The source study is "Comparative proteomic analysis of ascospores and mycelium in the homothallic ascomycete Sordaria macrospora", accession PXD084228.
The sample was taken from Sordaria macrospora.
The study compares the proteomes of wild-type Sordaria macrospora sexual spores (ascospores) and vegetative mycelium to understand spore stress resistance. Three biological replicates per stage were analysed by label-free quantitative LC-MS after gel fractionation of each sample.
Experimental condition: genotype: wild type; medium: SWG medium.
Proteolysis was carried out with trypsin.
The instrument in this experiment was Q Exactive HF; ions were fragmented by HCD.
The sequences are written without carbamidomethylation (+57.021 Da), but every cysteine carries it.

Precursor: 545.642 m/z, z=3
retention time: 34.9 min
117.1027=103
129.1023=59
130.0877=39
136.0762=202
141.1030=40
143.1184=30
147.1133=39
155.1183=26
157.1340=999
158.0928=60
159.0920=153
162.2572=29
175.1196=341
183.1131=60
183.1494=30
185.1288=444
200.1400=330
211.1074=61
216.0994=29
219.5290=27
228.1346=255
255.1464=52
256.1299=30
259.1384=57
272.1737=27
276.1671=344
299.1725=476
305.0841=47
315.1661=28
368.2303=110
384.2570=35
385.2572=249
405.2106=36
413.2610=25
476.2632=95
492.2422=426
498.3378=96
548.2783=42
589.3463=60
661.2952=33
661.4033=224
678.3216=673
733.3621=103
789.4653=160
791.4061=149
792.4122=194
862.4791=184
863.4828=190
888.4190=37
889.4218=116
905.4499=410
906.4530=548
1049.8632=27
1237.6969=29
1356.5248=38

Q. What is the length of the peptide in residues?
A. 14 residues in total.

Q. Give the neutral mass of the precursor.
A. 1633.904 Da, from (m/z − 1.00728) × 3.

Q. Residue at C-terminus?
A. Arginine (R)

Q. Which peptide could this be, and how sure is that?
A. KQYAGQGLQYLPLR (0.99)

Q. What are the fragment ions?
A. 136.0762 [immonium Y], 158.0928 [y1-NH3], 175.1196 [y1], 368.2303 [y3-NH3], 385.2572 [y3], 498.3378 [y4], 548.2783 [b5], 661.4033 [y5], 733.3621 [b7], 789.4653 [y6]
Another precursor seems to contribute: AINLWSETR [z=2] - 185.1288 [b2], 276.1671 [y2], 299.1725 [b3], 405.2106 [y3], 492.2422 [y4], 678.3216 [y5], 791.4061 [y6], 905.4499 [y7]